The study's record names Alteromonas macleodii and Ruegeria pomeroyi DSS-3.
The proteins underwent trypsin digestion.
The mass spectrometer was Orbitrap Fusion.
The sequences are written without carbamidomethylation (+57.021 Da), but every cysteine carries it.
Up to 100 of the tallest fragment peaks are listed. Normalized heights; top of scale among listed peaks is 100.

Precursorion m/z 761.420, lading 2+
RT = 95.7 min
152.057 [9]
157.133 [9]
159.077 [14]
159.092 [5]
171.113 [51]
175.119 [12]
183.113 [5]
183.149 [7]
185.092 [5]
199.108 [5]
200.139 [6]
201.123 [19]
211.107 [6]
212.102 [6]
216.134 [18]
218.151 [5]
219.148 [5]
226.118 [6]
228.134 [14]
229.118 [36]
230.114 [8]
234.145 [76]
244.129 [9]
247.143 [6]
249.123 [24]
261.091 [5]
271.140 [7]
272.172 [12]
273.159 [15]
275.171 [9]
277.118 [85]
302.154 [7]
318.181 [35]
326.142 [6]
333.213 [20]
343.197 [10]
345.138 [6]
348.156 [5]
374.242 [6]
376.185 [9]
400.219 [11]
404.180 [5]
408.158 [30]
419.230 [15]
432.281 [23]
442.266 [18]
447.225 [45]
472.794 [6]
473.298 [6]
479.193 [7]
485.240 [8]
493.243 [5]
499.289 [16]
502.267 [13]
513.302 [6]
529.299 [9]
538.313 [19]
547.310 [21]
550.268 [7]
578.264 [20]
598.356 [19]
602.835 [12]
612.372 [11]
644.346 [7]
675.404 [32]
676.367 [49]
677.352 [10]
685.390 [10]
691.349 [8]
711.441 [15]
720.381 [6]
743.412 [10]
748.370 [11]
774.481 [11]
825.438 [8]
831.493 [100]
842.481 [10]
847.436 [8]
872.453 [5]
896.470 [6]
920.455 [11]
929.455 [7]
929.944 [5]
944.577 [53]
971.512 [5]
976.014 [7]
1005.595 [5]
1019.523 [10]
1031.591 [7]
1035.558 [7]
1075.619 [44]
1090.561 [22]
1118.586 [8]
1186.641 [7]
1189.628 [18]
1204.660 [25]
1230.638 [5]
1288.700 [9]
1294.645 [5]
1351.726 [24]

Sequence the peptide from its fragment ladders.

Neutral precursor mass: 1520.825 Da, from m/z 761.420 at charge 2+.

y ladder as read from the C-terminus, with water plus a proton (19.018) as the base:
y2 234.145: +215.127 = a mass that would fit K + S
y3 333.213: +99.068 = V
y4 432.281: +99.068 = V
y5 547.310: +115.029 = D
y6 675.404: +128.094 = K
y? 831.493: +156.089 = a mass that would fit R, or G + V
y? 944.577: +113.084 = L/I
y? 1075.619: +131.042 = M
y? 1204.660: +129.041 = E
y? 1351.726: +147.066 = F
Gap between the last y ion and the whole peptide (MH+): 170.11 = a mass that would fit A + V, or G + L/I

The b series is read from the N-terminus and starts from a proton (1.007):
b2 171.113: +170.106 = a mass that would fit A + V, or G + L/I
b3 318.181: +147.068 = F
b4 447.225: +129.044 = E
b5 578.264: +131.039 = M
b6 691.349: +113.085 = L/I
b7 748.370: +57.021 = G
b8 847.436: +99.066 = V
b10 1090.561: +243.125 = a mass that would fit D + K, or R + S
b11 1189.628: +99.067 = V
b12 1288.700: +99.072 = V
MH+ - H2O - last b ion: 215.12 = a mass that would fit K + S

Together the steps give (170.106 Da)FEMLGVKDVV(215.127 Da), with each open stretch written as its mass. Mass does not tell L from I, so L stands for either.

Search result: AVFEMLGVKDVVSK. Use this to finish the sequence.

170.106: AV, 170.106 by calculation
215.127: SK, 215.127 by calculation
Its calculated mass is 1520.827 Da, and the precursor gives 1520.825.

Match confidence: 99%
Annotated peaks:
831.493: y8
277.118: internal FE
234.145: y2
944.577: y9
171.113: b2
676.367: y12++
447.225: b4
1075.619: y10
318.181: b3
675.404: y6
408.158: internal FEM
1204.660: y11
1351.726: y12
249.123: internal FE-CO
432.281: y4
1090.561: b10
547.310: y5
578.264: b5
333.213: y3
538.313: y10++
1189.628: b11
216.134: y2-H2O
442.266: internal VKDV
419.230: a4
602.835: y11++
748.370: b7
400.219: internal GVKD
343.197: internal VKD
529.299: y5-H2O
376.185: internal VFE
244.129: internal KD
1288.700: b12
691.349: b6
847.436: b8
302.154: internal MLG
1186.641: y11-H2O
550.268: a5
247.143: internal VF
473.298: y9++ isotope
472.794: y9++
261.091: internal EM
219.148: internal VF-CO